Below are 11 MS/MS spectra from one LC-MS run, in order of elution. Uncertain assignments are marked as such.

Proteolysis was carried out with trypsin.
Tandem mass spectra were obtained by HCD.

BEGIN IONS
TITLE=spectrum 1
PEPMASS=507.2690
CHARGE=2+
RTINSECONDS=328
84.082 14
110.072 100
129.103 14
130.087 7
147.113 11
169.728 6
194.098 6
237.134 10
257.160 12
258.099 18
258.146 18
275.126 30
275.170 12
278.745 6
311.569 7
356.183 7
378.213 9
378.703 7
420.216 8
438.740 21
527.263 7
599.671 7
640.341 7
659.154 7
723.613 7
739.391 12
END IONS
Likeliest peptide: HHVLHDQK
Match probability: 0.95
Could also be: none in contention
Error: +3.1 ppm | Measured neutral mass: 1012.523 Da
Explained peaks: 147.113 (y1+); 275.170 (y2+); 527.263 (y4+); 640.341 (y5+); 438.740 (y7++); 275.126 (b2+); 129.103 (y1-H2O+); 130.087 (y1-NH3+); 257.160 (y2-H2O+); 258.146 (y2-NH3+); 356.183 (b3-H2O+); 237.134 (internal HV); 84.082 (imm K-NH3); 110.072 (imm H)

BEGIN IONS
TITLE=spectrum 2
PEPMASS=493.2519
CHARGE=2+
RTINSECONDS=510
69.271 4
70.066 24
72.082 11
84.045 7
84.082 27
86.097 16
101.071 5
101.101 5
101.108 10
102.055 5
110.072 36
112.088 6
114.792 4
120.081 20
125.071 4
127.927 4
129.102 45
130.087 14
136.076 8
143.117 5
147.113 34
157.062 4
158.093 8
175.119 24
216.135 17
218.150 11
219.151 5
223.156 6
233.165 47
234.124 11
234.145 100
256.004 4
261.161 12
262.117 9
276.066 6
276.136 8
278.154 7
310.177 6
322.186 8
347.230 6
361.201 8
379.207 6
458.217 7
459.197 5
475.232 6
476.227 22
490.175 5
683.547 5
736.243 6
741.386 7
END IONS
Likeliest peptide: unknown
Measured neutral mass: 984.489 Da

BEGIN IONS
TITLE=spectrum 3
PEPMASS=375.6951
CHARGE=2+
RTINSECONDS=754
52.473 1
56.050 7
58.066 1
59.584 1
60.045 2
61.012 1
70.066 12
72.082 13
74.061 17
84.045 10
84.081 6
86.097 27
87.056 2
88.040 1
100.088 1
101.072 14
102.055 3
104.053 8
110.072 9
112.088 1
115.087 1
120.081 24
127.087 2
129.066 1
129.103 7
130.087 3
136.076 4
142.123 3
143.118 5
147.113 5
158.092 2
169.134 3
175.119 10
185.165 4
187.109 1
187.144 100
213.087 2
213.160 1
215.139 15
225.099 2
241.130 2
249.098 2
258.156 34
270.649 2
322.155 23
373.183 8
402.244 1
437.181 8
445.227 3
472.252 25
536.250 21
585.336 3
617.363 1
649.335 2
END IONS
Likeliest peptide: TLTC(cam)AGK
Match probability: 0.35
Could also be: other (prob. 0.65)
Measured neutral mass: 749.376 Da
Explained peaks: 147.113 (y1+); 536.250 (y5+); 649.335 (y6+); 215.139 (b2+); 129.103 (y1-H2O+); 130.087 (y1-NH3+); 187.109 (y2-NH3+); 74.061 (a1+); 187.144 (a2+); 101.072 (internal AG-CO); 129.066 (internal AG); 84.081 (imm K-NH3); 86.097 (imm L/I)

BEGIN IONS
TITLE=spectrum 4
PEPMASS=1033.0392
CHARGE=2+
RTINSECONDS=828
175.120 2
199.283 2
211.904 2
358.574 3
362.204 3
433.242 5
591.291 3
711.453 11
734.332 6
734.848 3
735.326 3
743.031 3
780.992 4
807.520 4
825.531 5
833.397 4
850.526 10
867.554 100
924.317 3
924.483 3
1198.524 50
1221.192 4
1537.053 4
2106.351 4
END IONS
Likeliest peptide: no confident match
Measured neutral mass: 2064.064 Da

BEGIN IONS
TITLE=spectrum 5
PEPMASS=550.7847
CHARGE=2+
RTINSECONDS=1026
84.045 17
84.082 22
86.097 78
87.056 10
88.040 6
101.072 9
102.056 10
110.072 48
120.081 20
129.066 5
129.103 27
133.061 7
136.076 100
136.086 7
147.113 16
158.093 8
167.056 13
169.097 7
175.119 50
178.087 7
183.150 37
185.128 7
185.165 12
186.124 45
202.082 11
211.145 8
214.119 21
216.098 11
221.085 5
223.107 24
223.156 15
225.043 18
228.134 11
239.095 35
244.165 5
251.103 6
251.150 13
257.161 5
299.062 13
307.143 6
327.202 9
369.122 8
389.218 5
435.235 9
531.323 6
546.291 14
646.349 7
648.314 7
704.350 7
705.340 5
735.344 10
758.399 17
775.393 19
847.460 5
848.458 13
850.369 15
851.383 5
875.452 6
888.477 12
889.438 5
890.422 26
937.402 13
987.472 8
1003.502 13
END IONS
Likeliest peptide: IPDADKANEK
Match probability: 0.80
Could also be: other (prob. 0.20)
Measured neutral mass: 1099.555 Da
Explained peaks: 147.113 (y1+); 704.350 (y6+); 775.393 (y7+); 890.422 (y8+); 987.472 (y9+); 211.145 (b2+); 129.103 (y1-H2O+); 183.150 (a2+); 84.045 (imm E-H2O); 84.082 (imm K-NH3); 86.097 (imm L/I); 87.056 (imm N); 88.040 (imm D); 102.056 (imm E)

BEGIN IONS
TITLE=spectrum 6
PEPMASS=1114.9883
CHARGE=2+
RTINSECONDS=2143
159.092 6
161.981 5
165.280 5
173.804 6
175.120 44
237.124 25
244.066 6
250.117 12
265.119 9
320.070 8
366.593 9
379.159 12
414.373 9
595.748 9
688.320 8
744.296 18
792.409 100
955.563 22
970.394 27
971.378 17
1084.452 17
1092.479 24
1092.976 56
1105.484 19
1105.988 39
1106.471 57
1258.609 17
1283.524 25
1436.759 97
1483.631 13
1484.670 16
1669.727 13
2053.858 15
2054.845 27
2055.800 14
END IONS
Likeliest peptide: no confident match
Measured neutral mass: 2227.962 Da

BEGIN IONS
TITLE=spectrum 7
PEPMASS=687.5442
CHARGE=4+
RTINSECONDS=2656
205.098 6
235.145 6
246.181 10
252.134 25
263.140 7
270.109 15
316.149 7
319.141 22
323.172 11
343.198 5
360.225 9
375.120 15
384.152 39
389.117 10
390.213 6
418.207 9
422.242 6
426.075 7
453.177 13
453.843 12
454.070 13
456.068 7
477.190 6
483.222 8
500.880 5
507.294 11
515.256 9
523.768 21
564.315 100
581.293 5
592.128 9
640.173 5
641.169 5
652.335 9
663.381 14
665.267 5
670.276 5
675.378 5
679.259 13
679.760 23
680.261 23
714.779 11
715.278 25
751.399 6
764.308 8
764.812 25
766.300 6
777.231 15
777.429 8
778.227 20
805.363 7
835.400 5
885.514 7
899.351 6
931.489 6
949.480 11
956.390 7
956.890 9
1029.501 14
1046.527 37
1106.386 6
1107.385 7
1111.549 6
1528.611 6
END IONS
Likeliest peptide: not identified
Measured neutral mass: 2746.148 Da

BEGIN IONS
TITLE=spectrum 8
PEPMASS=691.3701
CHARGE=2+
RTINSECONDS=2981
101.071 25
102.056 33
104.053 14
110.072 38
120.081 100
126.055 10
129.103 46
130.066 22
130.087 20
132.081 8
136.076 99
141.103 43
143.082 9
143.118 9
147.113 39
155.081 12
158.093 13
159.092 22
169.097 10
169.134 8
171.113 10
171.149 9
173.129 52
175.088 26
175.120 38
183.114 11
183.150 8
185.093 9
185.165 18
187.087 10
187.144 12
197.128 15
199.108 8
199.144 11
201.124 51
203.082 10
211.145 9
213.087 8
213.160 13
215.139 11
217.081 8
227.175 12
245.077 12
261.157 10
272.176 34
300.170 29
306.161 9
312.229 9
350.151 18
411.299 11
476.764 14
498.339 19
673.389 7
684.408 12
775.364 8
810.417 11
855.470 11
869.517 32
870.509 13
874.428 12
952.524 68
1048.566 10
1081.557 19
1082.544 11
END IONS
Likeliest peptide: unknown
Measured neutral mass: 1380.726 Da

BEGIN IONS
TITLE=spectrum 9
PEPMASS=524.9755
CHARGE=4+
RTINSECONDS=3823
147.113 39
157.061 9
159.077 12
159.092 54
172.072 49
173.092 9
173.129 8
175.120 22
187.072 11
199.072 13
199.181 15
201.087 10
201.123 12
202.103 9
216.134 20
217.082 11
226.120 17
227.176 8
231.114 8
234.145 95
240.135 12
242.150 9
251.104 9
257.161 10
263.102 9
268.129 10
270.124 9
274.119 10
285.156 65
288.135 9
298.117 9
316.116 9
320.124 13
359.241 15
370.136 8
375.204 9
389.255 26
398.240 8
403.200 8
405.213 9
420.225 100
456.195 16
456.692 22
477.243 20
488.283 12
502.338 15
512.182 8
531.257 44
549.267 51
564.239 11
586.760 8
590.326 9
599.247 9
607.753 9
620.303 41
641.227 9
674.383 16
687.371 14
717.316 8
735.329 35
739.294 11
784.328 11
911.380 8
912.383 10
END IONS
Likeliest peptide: no peptide assigned
Measured neutral mass: 2095.873 Da

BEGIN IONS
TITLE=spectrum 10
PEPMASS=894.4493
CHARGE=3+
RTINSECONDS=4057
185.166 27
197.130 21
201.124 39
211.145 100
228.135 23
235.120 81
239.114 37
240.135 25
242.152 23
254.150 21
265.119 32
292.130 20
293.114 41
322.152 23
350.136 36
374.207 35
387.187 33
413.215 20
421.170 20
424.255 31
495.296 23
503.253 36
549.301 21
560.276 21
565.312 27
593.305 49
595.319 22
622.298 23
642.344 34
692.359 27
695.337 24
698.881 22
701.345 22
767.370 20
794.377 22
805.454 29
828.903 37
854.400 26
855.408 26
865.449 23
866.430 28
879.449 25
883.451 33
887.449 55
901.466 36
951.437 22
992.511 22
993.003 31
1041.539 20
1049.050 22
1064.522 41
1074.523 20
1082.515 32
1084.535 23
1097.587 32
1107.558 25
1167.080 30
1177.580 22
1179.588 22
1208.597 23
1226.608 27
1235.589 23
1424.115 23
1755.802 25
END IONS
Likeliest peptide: unassigned
Measured neutral mass: 2680.326 Da

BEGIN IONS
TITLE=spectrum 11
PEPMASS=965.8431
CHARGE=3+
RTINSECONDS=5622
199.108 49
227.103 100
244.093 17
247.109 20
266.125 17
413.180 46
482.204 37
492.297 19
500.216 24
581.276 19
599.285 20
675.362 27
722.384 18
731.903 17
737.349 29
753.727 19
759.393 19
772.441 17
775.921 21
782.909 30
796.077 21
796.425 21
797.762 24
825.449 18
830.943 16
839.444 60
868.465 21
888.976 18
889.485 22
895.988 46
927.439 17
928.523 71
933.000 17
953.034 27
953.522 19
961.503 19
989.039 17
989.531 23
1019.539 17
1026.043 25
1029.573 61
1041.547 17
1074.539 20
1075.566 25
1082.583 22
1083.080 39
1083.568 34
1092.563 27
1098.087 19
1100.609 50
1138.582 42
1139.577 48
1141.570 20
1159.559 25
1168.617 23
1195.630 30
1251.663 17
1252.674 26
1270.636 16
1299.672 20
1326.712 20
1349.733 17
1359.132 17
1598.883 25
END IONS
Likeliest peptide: no reliable match
Measured neutral mass: 2894.507 Da